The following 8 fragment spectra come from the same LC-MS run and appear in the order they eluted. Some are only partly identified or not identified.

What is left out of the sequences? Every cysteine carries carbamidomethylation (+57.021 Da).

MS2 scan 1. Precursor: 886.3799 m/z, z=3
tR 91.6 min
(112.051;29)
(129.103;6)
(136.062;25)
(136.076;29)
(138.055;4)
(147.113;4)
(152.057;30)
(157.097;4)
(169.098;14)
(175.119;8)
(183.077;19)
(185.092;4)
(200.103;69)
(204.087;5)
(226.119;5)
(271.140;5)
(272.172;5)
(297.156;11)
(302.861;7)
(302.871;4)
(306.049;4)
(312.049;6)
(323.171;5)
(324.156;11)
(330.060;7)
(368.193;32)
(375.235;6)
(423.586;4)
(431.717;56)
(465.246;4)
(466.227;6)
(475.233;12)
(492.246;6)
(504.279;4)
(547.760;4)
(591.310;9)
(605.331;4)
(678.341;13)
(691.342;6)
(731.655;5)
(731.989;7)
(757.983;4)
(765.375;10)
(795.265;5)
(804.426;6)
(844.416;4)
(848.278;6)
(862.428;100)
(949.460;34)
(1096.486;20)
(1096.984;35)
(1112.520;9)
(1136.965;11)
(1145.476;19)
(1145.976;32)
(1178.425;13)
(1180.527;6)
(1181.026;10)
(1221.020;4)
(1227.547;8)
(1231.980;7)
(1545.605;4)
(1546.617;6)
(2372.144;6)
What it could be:
#1 AQPAPPELNSES[Phospho]EDYSPSSSETVR (prob. 55%)
#2 AQPAPPELNS[Phospho]ESEDYSPSSSETVR (prob. 45%)
The fragments leave the site open.
Measured neutral mass: 2656.118 Da
Matched peaks, assuming the first: 862.428 y8; 200.103 b2; 431.717 y8^2; 1096.984 y20-H3PO4^2 13C; 949.460 y9; 1145.976 y20^2 13C; 368.193 b4; 136.076 immonium Y; 1096.486 y20-H3PO4^2; 1145.476 y20^2; 183.077 b2-NH3; 169.098 PA internal; 678.341 y6; 475.233 y9^2; 324.156 PPE internal; 297.156 b3; 1136.965 y20-NH3^2; 1181.026 y22-H3PO4^2 13C; 765.375 y7; 591.310 y5; 1112.520 y10; 1227.547 y11; 175.119 y1; 691.342 b7; 1546.617 b14 13C; 804.426 b8; 1180.527 y22-H3PO4^2; 466.227 y9-H2O^2; 375.235 y3; 492.246 PAPPE internal; 226.119 QP internal; 465.246 b5; 1545.605 b14; 185.092 SP internal; 605.331 PAPPEL internal; 504.279 y4; 157.097 SP-CO internal; 547.760 y10-H2O^2; 844.416 y8-H2O

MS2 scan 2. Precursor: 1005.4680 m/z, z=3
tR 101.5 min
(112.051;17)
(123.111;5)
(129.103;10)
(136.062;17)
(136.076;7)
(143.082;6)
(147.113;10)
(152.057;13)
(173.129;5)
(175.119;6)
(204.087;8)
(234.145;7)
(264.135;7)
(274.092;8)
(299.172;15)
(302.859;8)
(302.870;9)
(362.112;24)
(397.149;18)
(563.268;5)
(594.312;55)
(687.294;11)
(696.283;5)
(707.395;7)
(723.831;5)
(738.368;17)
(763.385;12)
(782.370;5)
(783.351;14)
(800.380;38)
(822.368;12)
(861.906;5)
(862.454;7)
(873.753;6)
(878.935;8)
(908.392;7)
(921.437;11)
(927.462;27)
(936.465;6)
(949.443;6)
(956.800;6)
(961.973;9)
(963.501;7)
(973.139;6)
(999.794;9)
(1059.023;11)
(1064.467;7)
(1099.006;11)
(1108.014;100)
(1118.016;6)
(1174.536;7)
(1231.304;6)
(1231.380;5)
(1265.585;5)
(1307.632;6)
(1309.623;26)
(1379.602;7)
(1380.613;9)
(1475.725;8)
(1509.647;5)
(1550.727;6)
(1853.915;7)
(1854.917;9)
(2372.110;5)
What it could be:
#1 KST[Phospho]PPSSAIDIDATGLDAEENDIPANHR (prob. 50%)
#2 KS[Phospho]TPPSSAIDIDATGLDAEENDIPANHR (prob. 40%)
The fragments leave the site open.
Measured neutral mass: 3013.382 Da
Matched peaks, assuming the first: 594.312 y5; 1309.623 y25^2; 397.149 b3; 299.172 b3-H3PO4; 1380.613 y12; 999.794 precursor-NH3^3; 707.395 y6; 1064.467 b10; 175.119 y1; 949.443 b9; 1550.727 y14; 936.465 y8; 861.906 y16^2; 723.831 b14-H2O^2; 1265.585 y11

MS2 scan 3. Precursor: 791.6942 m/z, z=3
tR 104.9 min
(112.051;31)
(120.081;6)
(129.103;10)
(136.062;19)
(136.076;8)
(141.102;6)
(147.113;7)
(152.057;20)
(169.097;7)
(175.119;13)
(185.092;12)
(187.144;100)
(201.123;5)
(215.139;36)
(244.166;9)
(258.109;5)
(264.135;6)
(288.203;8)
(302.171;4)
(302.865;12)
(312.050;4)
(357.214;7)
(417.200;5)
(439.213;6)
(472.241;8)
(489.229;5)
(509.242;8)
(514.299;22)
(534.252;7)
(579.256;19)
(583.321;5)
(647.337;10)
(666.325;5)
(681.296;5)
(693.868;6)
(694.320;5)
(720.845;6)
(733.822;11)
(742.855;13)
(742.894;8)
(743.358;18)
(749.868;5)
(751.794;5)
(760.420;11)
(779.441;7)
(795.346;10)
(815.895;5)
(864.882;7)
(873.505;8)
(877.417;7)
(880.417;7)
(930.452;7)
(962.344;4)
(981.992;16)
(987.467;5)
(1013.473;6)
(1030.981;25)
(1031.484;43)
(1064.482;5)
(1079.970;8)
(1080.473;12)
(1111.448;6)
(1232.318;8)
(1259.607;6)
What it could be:
#1 TLSDVEDQKELAS[Phospho]PVS[Phospho]PELR (prob. 99%)
Mass error: +2.4 ppm; Measured neutral mass: 2372.061 Da
Matched peaks: 187.144 a2; 1031.484 y18-H3PO4^2 13C; 215.139 b2; 1030.981 y18-H3PO4^2; 514.299 y4; 175.119 y1; 1080.473 y18^2 13C; 288.203 y2; 1079.970 y18^2; 509.242 y9-H3PO4^2; 877.417 y7; 880.417 y15-H3PO4^2; 779.441 y7-H3PO4; 864.882 y14^2; 1259.607 y11-H3PO4; 439.213 y7^2; 583.321 y5-H3PO4; 815.895 y14-H3PO4^2; 987.467 y17-H3PO4^2; 417.200 b4; 681.296 y5; 302.171 b3

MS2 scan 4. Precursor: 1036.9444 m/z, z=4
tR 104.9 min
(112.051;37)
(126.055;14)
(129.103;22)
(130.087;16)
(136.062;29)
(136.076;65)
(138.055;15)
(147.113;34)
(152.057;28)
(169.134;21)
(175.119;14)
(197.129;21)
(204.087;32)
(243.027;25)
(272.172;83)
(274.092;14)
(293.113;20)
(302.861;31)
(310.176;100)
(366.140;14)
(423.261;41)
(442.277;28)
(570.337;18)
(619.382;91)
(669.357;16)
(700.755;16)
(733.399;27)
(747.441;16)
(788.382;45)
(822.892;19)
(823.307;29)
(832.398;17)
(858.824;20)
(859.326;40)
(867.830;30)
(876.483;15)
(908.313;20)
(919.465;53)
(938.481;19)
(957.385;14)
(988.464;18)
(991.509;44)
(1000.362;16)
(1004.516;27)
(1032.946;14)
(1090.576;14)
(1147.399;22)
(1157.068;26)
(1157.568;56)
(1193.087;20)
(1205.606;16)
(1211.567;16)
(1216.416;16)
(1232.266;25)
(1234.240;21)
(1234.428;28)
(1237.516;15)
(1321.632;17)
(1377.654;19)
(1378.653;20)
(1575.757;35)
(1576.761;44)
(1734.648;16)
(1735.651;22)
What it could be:
#1 ICDGHGCEAM[Oxidation]SPSSSAAPVSSGLQS[Phospho]PTGDDVDEQPVIYK (prob. 75%)
Measured neutral mass: 4143.748 Da
Matched peaks: 310.176 y2; 619.382 y5; 136.076 immonium Y; 1157.568 y22-H3PO4^2 13C; 788.382 y14^2; 991.509 y8; 1576.761 y14 13C; 423.261 y3; 859.326 b17-H2O^2 13C; 1575.757 y14; 147.113 y1; 867.830 b17^2; 823.307 b16-H2O^2; 1234.428 b11; 1157.068 y22-H3PO4^2; 129.103 y1-H2O; 1147.399 b10; 1735.651 b17 13C; 169.134 PV-CO internal; 197.129 PV internal; 858.824 b17-H2O^2; 1378.653 y12 13C; 1377.654 y12; 822.892 y15-H3PO4^2; 1216.416 b11-H2O; 700.755 b13-H2O^2; 1205.606 y10; 130.087 y1-NH3; 1734.648 b17; 1000.362 b9; 747.441 y6; 876.483 y7; 1090.576 y9

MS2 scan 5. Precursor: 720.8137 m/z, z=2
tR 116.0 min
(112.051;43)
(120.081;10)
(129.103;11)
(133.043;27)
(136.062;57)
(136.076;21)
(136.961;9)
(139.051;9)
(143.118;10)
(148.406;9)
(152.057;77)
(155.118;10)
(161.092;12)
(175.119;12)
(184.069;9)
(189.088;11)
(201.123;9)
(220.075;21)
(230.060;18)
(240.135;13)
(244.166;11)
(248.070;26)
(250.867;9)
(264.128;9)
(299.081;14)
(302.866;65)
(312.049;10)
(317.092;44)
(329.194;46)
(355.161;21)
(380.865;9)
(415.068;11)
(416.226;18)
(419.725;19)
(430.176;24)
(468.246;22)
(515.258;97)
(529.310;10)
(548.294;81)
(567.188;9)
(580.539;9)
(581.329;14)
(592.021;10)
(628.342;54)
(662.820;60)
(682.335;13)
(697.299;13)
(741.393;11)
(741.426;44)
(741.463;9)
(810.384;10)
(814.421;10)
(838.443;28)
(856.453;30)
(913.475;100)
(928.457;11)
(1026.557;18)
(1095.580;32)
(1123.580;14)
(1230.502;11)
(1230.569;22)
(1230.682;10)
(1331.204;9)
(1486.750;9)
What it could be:
#1 CSS[Phospho]LGDLLGEGPR (prob. 99%)
Mass error: +0.9 ppm; Measured neutral mass: 1439.613 Da
Matched peaks: 913.475 y9; 515.258 y5; 548.294 y11-H3PO4^2; 628.342 y6; 329.194 y3; 317.092 b3-H3PO4; 741.426 y7; 1095.580 y11-H3PO4; 856.453 y8; 838.443 y8-H2O; 133.043 a1; 248.070 b2; 430.176 b4-H3PO4; 220.075 a2; 419.725 y8-H2O^2; 230.060 b2-H2O; 1026.557 y10; 175.119 y1; 415.068 b3

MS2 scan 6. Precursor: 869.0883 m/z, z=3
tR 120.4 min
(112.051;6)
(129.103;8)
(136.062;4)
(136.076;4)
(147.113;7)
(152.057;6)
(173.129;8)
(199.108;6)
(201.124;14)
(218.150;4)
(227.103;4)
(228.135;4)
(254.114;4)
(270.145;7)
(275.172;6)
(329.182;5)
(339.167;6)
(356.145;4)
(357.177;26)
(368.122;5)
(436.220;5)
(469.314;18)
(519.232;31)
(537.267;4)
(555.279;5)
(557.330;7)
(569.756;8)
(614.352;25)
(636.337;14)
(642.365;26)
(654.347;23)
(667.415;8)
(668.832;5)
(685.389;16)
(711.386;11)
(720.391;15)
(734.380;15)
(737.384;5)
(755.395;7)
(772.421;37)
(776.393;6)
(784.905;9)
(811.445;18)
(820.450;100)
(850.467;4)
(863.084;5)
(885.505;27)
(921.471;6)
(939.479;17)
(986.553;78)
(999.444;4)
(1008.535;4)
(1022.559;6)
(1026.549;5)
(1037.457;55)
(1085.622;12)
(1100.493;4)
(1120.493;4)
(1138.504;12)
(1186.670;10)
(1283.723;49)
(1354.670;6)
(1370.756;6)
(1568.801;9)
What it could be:
#1 KLQVPTPEEMSNLTPESS[Phospho]PELAK (prob. 65%)
#2 KLQVPTPEEMSNLTPES[Phospho]SPELAK (prob. 25%)
The fragments leave the site open.
Measured neutral mass: 2604.243 Da
Matched peaks, assuming the first: 1037.457 y9; 519.232 y9^2; 469.314 b4; 939.479 y9-H3PO4; 734.380 b13^2; 201.124 y2-NH3; 1138.504 y10; 1568.801 b14; 784.905 b14^2; 129.103 y1-H2O; 569.756 y10^2; 667.415 b6; 147.113 y1; 557.330 y5; 275.172 b5-NH3^2; 1022.559 b9; 776.393 b14-NH3^2; 1354.670 b12; 329.182 NLT internal; 668.832 b12-H2O^2; 863.084 precursor-H2O^3; 218.150 y2; 356.145 PEE internal; 1120.493 y10-H2O

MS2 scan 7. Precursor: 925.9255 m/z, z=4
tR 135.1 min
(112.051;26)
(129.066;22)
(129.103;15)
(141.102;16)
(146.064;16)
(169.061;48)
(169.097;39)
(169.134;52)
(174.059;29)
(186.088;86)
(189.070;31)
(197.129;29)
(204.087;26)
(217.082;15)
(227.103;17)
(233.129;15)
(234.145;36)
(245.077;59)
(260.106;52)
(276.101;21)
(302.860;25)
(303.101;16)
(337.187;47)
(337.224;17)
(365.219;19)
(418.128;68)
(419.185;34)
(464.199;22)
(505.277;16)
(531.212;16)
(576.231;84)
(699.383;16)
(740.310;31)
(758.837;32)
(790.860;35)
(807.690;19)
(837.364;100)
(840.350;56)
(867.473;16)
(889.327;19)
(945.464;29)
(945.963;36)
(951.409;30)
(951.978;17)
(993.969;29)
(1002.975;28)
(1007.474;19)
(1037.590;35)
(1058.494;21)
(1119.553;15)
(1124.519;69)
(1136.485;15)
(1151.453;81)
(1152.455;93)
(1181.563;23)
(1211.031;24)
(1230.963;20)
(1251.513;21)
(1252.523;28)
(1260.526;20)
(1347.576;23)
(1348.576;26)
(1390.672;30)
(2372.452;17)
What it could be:
#1 KAEDLDFWLS[Phospho]TTPPPAPAPAPAPVPSTDECEDAK (prob. 30%)
#2 KAEDLDFWLSTT[Phospho]PPPAPAPAPAPVPSTDECEDAK (prob. 25%)
#3 KAEDLDFWLST[Phospho]TPPPAPAPAPAPVPSTDECEDAK (prob. 5%)
The fragments leave the site open.
Measured neutral mass: 3699.673 Da
Matched peaks, assuming the first: 1152.455 y10 13C; 576.231 y10^2; 1151.453 y10; 1348.576 y12 13C; 1347.576 y12; 129.103 y1-H2O

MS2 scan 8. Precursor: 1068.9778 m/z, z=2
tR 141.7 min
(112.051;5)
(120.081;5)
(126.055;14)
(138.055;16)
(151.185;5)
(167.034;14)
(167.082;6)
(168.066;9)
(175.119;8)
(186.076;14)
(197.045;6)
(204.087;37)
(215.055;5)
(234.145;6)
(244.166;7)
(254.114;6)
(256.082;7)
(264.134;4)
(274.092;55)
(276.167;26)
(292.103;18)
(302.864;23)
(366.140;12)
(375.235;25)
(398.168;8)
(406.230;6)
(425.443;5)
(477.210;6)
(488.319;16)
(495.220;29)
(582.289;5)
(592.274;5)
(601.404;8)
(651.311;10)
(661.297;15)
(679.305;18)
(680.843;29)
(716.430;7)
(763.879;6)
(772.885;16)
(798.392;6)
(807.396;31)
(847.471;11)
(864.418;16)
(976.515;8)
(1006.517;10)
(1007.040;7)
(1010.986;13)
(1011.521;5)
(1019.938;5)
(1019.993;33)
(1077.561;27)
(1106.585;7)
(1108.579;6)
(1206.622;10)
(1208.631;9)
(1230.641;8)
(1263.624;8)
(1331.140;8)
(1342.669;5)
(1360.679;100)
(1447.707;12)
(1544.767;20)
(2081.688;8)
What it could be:
#1 [Gln->pyro-Glu]-QSLNS[Phospho]PSPGETEMDLLVTR (prob. 99%)
Mass error: -1.7 ppm; Measured neutral mass: 2135.941 Da
Matched peaks: 1360.679 y12; 1019.993 precursor-H3PO4^2; 807.396 y15-H3PO4^2; 495.220 b5-H3PO4; 680.843 y12^2; 1077.561 y9; 276.167 y2; 375.235 y3; 1544.767 y14; 679.305 b7-H3PO4; 772.885 y14^2; 864.418 y16-H3PO4^2; 488.319 y4; 1447.707 y13; 847.471 y7; 1263.624 y11; 601.404 y5; 976.515 y8; 175.119 y1; 716.430 y6; 763.879 y14-H2O^2; 1342.669 y12-H2O; 592.274 b6-H3PO4

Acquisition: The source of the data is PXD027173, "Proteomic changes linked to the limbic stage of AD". The sample was taken from Homo sapiens. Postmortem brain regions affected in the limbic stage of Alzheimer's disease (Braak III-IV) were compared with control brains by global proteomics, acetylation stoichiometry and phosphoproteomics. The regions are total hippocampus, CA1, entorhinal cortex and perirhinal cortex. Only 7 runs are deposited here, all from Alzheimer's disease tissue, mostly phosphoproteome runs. Sample details: material: brain tissue, entorhinal cortex; clinical group: Alzheimer's disease (Braak stage III-IV); extract: Fe(III)-IMAC phosphopeptide enrichment. The proteins were cleaved with trypsin. Instrument used: Q Exactive HF. Fragmentation used: HCD.